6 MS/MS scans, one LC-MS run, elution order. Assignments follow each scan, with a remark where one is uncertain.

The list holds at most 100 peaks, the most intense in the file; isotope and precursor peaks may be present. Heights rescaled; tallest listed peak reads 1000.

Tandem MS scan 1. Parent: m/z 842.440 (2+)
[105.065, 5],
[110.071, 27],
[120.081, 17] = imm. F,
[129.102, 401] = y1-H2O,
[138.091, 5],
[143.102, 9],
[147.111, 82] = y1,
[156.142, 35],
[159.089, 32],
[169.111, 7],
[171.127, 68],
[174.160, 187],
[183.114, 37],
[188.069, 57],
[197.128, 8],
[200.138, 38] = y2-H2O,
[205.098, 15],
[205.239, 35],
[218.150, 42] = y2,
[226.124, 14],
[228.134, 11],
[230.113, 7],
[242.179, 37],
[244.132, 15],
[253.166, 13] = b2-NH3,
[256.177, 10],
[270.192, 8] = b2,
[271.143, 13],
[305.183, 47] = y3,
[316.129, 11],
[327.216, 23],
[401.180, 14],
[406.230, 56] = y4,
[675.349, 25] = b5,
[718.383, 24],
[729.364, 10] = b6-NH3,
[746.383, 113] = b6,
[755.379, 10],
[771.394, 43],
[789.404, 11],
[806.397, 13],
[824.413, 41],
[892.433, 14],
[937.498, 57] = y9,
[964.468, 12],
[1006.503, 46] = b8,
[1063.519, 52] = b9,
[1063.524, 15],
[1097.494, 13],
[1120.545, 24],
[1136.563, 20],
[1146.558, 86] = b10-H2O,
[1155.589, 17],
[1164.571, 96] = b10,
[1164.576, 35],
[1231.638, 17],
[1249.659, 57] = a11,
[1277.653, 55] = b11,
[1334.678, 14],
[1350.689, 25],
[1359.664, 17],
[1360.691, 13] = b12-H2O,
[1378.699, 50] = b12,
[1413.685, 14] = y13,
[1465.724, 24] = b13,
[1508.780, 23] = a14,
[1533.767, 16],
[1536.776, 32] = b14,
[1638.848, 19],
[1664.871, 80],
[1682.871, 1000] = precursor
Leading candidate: LREEFAPYGTITSAK with an M+1 precursor (99%)
Intensity explained: 68%

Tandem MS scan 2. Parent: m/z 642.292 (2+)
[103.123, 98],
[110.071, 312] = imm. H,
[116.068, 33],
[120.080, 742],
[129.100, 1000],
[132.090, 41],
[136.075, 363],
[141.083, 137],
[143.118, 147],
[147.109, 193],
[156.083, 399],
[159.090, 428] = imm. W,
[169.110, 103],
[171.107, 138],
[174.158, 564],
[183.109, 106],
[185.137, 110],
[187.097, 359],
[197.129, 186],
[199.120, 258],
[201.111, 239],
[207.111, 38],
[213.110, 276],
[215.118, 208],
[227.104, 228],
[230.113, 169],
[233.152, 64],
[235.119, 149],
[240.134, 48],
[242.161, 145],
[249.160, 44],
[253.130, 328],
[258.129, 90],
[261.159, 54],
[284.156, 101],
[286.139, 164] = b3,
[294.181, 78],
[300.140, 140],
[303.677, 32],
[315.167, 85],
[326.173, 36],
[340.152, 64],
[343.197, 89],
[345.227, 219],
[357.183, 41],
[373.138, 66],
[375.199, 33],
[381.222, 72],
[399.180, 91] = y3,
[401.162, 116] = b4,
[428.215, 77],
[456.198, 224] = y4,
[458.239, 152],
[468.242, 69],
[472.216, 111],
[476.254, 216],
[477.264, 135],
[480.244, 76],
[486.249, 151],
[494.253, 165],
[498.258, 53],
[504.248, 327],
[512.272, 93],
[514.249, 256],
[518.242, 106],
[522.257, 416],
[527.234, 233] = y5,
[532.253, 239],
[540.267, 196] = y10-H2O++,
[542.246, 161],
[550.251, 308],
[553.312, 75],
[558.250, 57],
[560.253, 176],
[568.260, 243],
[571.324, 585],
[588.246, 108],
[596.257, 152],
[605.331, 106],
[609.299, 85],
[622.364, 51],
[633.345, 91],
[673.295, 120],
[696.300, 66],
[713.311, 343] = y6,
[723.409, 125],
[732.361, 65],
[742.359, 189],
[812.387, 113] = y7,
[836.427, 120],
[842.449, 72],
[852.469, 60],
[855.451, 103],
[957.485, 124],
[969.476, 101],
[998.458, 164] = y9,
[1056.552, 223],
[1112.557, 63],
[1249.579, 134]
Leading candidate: ADVDAVWAGWGH (80%)

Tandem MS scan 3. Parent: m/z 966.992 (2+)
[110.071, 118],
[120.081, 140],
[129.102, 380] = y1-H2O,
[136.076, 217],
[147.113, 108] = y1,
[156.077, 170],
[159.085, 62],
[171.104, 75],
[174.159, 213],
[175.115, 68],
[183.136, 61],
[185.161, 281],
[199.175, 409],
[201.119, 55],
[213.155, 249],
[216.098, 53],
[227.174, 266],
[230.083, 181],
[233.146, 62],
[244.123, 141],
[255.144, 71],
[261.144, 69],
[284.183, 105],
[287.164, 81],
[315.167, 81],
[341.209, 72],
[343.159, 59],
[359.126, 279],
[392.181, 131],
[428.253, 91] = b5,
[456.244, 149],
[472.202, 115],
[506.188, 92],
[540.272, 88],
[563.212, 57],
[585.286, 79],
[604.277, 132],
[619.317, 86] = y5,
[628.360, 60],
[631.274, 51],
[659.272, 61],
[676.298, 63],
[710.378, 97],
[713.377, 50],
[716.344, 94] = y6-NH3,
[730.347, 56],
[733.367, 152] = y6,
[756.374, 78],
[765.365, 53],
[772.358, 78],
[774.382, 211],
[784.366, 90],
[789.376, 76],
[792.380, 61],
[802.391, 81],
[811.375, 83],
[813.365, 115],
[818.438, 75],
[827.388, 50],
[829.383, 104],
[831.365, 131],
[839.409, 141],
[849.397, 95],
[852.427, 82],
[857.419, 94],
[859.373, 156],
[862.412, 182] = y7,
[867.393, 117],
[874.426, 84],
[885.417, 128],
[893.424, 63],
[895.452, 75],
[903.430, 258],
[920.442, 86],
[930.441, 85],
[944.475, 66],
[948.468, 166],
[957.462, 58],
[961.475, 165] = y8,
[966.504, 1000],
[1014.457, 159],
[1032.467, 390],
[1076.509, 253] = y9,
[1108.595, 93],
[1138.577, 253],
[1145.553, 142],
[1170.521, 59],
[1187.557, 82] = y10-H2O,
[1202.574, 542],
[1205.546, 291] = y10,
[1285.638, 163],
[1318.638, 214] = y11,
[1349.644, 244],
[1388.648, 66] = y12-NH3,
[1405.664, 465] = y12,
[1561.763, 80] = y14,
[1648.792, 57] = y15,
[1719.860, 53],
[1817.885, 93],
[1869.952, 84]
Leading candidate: LVASGVSLEDVENNLNMK with an M+1 precursor (99%)
Intensity explained: 20%

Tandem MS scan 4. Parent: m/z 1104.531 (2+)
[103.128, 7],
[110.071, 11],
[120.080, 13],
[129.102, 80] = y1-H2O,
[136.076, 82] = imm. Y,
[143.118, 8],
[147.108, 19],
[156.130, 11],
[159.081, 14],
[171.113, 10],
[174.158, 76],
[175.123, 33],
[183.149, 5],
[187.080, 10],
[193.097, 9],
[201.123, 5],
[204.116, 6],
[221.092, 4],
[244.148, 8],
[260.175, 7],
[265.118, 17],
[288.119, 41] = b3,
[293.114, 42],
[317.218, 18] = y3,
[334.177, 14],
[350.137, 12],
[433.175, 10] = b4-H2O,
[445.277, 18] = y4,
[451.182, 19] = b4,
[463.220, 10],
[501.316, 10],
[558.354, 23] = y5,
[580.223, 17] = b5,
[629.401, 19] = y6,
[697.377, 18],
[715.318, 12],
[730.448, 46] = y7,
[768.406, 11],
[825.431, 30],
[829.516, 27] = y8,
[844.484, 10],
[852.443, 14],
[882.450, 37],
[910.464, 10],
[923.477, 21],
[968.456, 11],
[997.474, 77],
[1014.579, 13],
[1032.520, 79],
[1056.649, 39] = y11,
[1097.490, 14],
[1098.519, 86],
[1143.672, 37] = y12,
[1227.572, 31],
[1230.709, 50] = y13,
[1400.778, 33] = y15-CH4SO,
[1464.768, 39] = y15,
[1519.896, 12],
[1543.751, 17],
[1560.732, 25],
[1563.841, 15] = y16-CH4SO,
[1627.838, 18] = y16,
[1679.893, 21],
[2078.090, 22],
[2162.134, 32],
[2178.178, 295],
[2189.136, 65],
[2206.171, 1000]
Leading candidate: TGEYEYSM(+15.99)SSGGLVTALQGLK with an M+1 precursor (99%)
Intensity explained: 21%

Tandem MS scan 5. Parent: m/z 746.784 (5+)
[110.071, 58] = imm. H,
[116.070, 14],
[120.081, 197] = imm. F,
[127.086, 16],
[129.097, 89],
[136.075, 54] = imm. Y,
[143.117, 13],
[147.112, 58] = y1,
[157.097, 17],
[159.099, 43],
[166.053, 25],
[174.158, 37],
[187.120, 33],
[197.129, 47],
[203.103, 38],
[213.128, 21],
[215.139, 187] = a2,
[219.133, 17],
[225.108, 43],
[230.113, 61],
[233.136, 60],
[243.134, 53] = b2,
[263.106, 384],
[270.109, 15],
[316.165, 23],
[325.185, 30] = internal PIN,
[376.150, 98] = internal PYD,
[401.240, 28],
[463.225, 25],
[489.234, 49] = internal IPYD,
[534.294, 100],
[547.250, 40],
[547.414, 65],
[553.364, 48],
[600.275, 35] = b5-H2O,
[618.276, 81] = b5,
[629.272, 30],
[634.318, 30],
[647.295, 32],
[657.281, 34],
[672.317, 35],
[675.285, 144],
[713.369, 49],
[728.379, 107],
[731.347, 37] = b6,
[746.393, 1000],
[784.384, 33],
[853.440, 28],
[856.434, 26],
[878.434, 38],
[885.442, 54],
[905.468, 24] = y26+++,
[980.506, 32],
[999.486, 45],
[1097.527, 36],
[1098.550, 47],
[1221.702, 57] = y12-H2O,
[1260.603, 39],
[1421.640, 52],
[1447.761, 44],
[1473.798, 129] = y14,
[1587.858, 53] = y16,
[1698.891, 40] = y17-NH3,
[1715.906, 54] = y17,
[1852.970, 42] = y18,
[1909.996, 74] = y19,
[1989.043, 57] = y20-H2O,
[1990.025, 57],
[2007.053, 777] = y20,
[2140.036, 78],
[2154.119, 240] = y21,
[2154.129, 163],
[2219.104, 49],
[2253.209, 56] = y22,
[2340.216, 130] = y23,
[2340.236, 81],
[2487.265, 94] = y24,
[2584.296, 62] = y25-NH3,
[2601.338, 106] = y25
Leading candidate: EIPYDLEGPINFSVFPGHQGGPHNHTISALATALK with an M+2 precursor (85%)
Intensity explained: 44%

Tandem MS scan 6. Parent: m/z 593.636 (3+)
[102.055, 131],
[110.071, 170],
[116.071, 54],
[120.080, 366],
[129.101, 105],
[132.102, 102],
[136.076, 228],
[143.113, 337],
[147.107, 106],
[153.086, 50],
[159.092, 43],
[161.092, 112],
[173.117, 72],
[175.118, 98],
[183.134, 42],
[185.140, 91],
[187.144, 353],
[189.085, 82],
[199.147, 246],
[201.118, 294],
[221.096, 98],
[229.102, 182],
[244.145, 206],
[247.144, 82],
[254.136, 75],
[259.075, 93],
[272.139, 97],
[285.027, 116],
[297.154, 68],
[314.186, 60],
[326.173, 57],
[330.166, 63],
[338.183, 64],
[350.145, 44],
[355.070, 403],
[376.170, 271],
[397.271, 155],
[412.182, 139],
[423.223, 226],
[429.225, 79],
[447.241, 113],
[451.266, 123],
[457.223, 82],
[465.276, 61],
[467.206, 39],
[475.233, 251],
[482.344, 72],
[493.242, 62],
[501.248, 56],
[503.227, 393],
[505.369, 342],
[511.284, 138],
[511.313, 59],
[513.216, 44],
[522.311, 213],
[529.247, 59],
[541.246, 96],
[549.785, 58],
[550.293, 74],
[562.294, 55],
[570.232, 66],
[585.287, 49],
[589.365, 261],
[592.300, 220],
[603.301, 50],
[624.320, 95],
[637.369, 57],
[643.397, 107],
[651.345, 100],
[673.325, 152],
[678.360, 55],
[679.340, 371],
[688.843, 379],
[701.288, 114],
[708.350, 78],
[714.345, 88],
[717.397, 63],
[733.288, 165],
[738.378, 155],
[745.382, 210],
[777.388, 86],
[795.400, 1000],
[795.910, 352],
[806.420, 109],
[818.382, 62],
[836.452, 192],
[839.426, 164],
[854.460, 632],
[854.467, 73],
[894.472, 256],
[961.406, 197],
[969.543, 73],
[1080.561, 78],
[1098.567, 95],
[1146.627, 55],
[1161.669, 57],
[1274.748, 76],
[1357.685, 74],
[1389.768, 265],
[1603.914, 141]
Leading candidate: no reliable match

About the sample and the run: The digest was prepared with trypsin.